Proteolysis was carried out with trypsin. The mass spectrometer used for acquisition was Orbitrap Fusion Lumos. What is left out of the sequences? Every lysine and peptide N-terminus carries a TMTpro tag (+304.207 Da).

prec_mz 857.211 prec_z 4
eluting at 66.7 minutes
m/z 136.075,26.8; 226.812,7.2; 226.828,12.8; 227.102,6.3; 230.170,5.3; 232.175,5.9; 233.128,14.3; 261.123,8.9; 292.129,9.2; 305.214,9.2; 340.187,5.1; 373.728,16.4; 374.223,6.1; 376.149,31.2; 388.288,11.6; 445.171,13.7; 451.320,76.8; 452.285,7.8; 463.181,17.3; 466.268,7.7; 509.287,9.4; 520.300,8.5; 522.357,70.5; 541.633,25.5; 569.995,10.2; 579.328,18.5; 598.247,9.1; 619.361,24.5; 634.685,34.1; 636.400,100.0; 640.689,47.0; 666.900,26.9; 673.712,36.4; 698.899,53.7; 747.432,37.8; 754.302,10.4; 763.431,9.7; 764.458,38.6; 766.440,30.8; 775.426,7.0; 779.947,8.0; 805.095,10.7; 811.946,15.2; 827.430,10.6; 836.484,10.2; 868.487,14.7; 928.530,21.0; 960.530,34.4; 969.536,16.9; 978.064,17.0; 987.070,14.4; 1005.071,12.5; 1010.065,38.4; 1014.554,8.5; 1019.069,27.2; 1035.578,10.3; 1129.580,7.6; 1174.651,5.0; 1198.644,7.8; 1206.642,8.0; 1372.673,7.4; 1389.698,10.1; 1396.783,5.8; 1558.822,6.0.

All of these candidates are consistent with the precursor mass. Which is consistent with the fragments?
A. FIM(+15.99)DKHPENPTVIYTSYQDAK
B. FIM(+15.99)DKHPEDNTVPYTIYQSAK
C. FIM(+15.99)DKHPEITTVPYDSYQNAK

Answer: C, FIM(+15.99)DKHPEITTVPYDSYQNAK. Totals of matched b and y ions: 10 for A, 11 for B and 20 for C.

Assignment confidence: firm, 99%
Explained peaks:
636.400: y3
451.320: y1
522.357: y2
698.899: b6(2+)
764.458: y4
1010.065: b12-H2O(2+)
747.432: b7(2+)
960.530: b11-H2O(2+)
376.149: internal PYD
1019.069: b12(2+)
136.075: immonium Y
541.633: b8(3+)
579.328: b9(3+)
463.181: internal PYDS
969.536: b11(2+)
811.946: b8(2+)
868.487: b9(2+)
233.128: internal PY-CO
827.430: b4
754.302: internal PYDSYQ
1389.698: y9
763.431: b4-CH4SO
305.214: whole tag
292.129: internal YQ
261.123: internal PY
1014.554: y6
1206.642: b15(2+)
452.285: b1
466.268: b6(3+)
1129.580: y7
1372.673: y9-NH3
227.102: internal PE
374.223: y4-NH3(2+)
1396.783: b6
340.187: internal PEI